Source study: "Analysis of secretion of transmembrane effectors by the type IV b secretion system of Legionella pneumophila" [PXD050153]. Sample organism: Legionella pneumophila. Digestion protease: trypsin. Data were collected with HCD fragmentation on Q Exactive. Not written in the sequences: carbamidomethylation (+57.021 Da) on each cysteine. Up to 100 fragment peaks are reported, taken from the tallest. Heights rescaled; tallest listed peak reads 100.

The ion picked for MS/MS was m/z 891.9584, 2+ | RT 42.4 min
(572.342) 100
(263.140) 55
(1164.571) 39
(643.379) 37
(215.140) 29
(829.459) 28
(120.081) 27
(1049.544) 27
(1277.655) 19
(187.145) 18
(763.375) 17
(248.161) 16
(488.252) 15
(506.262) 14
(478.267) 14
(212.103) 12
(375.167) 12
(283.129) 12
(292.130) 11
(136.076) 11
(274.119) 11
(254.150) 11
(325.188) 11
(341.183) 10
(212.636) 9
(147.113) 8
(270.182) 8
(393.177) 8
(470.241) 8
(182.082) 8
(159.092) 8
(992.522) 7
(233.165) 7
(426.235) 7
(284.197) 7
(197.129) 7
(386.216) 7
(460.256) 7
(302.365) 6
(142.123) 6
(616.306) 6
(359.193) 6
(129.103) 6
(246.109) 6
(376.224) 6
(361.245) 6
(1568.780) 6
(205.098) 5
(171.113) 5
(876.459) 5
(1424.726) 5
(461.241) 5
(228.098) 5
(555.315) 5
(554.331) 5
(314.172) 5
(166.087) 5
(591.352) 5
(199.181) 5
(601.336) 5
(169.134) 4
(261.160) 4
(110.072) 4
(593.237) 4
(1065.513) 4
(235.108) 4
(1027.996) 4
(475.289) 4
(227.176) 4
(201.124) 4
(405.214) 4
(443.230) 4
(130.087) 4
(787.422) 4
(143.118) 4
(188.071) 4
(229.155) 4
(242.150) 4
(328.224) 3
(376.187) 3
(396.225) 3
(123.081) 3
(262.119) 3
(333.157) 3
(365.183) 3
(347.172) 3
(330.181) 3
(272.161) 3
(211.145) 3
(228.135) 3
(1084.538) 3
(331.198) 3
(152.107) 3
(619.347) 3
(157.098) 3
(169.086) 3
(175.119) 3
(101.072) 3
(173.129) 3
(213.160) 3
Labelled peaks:
147.113: y1 +K
248.161: y2 +T
361.245: y3 +I
475.289: y4 +N
572.342: y5 +P
643.379: y6 +A
829.459: y7 +W
992.522: y8 +Y
1049.544: y9 +G
1164.571: y10 +D
1277.655: y11 +I
1424.726: y12 +F
1568.780: y14 +GS
215.140: b2 +LT
272.161: b3 +G
359.193: b4 +S
506.262: b5 +F
619.347: b6 +I
129.103: y1-H2O
130.087: y1-NH3
554.331: y5-H2O
555.315: y5-NH3
197.129: b2-H2O
254.150: b3-H2O
341.183: b4-H2O
488.252: b5-H2O
601.336: b6-H2O
187.145: a2
331.198: a4
478.267: a5
591.352: a6
212.103: int PN
228.098: int TGS-H2O
228.135: int NI
233.165: int FI-CO
235.108: int SF
246.109: int TGS
261.160: int FI
274.119: int GSF-H2O
292.130: int GSF
325.188: int PNI
376.187: int FID
393.177: int TGSF
396.225: int APNI
405.214: int GSFI
426.235: int PNIT
120.081: imm(F)
136.076: imm(Y)
159.092: imm(W)
Best match: LTGSFIDGYWAPNITK 99%
Elemental formula: C84H123N19O24
Monoisotopic mass: 1781.8988 Da
Backbone bonds with an ion: 14 of 15